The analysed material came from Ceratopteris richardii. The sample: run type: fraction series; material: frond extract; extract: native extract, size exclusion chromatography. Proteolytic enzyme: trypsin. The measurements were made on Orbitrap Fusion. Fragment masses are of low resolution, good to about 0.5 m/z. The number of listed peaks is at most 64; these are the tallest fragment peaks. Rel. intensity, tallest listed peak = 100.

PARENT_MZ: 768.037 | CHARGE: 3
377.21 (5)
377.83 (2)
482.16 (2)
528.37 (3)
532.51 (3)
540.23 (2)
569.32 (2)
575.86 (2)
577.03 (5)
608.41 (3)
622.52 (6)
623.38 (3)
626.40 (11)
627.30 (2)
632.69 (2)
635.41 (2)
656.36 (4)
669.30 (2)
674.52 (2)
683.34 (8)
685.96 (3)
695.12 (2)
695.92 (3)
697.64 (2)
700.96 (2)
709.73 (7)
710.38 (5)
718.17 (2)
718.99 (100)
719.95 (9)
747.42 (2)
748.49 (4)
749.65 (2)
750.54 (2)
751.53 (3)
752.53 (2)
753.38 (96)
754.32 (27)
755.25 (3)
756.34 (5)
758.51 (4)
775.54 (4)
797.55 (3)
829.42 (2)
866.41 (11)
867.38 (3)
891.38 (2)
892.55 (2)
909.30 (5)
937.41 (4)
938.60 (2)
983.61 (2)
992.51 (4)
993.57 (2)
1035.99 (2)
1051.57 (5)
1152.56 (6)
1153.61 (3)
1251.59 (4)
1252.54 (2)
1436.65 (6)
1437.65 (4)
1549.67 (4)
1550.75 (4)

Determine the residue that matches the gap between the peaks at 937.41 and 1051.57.
With a residue mass of 114.04, asparagine (N) matches the gap of 114.16.

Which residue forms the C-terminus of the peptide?
It is arginine (R).

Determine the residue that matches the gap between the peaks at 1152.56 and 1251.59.
The observed gap, 99.03, agrees with the residue mass of valine (V), 99.07.

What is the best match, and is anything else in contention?
DGSGQYTTVTAAVNAIPSSYSGR [very high]

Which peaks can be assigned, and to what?
377.21: y7++
482.16: y4
569.32: y5
608.41: b6
626.40: b13++
656.36: y6
683.34: b14++
697.64: y14++
718.99: b15++
753.38: y7
754.32: y7 isotope
775.54: b16++
797.55: y16++
866.41: y8
891.38: b9-H2O
909.30: b9
937.41: y9
938.60: y9 isotope
1035.99: b21++
1051.57: y10
1152.56: b12
1153.61: b12 isotope
1251.59: b13
1252.54: b13 isotope
1436.65: b15
1437.65: b15 isotope
1549.67: b16
1550.75: b16 isotope

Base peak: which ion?
m/z 718.99 = b15++; the first 15 residues (DGSGQYTTVTAAVNA), charge 2+.

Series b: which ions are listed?
b6, b9, b12, b13, b14, b15, b16 and b21.

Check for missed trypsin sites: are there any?
No, none.